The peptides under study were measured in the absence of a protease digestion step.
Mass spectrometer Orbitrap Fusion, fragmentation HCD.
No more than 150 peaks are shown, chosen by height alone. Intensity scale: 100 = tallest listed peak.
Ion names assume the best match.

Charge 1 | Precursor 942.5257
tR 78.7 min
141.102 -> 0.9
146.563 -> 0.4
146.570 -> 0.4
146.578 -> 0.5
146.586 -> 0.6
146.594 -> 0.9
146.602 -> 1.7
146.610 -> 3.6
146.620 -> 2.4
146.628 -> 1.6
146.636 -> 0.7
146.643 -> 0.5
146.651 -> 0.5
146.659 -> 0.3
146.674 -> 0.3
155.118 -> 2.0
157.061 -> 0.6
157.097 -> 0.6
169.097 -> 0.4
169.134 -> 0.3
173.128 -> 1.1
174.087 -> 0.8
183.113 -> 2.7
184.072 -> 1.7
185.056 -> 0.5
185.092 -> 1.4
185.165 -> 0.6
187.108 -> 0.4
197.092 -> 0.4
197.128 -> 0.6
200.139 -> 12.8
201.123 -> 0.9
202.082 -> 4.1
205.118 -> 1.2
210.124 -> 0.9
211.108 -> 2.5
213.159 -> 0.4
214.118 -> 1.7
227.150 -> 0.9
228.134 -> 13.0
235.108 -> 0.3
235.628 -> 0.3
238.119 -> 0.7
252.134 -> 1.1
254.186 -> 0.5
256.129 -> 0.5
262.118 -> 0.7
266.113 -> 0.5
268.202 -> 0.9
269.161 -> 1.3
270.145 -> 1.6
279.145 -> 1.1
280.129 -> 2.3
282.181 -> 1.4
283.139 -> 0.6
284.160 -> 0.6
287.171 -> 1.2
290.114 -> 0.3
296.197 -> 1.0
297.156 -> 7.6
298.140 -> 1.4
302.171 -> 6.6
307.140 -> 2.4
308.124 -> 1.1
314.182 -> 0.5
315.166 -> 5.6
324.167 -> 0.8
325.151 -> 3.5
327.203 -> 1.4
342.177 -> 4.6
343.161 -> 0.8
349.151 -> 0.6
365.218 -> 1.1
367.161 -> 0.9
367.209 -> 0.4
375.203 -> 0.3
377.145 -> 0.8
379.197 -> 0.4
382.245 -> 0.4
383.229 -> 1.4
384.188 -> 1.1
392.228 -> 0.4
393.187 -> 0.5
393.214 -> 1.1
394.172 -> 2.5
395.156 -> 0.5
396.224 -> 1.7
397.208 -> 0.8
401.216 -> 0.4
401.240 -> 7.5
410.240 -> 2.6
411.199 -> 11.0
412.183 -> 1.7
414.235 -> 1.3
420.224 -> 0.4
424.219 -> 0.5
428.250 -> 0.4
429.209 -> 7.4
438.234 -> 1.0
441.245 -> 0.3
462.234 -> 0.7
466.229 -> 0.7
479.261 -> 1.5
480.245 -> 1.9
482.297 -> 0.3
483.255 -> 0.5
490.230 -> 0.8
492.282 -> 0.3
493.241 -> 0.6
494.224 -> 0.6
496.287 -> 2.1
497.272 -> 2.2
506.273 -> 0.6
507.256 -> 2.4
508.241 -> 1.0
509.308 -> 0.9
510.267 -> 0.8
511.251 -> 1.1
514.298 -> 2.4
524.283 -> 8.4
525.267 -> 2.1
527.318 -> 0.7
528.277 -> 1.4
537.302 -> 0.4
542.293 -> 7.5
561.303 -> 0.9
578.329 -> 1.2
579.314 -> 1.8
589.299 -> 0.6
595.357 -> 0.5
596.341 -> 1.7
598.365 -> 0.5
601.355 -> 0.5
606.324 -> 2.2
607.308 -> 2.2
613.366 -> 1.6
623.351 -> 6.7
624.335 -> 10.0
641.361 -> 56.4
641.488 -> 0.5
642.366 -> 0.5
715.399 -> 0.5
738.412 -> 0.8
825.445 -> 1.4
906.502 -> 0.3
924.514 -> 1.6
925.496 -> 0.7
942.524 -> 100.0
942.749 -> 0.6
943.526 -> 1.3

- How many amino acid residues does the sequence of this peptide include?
  Number of residues: 9.

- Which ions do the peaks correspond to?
  157.097 → internal PS-CO
169.134 → internal VP-CO
173.128 → internal SI-CO
174.087 → internal NS-CO
183.113 → internal SI-H2O
184.072 → internal NS-H2O
185.092 → internal PS
185.165 → internal IV-CO
187.108 → y(2)-H2O
197.128 → internal VP
200.139 → a(2)
201.123 → internal SI
202.082 → internal NS
205.118 → y(2)
213.159 → internal IV
228.134 → b(2)
284.160 → y(3)-H2O
297.156 → internal LNS-H2O
302.171 → y(3)
314.182 → a(3)
315.166 → internal LNS
342.177 → b(3)
383.229 → y(4)-H2O
401.216 → a(4)
401.240 → y(4)
411.199 → b(4)-H2O
412.183 → b(4)-NH3
414.235 → internal NSIV
428.250 → internal LNSI
429.209 → b(4)
514.298 → a(5)
524.283 → b(5)-H2O
525.267 → b(5)-NH3
542.293 → b(5)
601.355 → y(6)
613.366 → a(6)
623.351 → b(6)-H2O
624.335 → b(6)-NH3
641.361 → b(6)
642.366 → b(6) isotope
715.399 → y(7)
738.412 → b(7)
825.445 → b(8)
924.514 → prec-H2O
925.496 → prec-NH3
942.524 → prec
943.526 → prec isotope

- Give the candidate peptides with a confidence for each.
  NLNSIVPSV
Conf.: 99%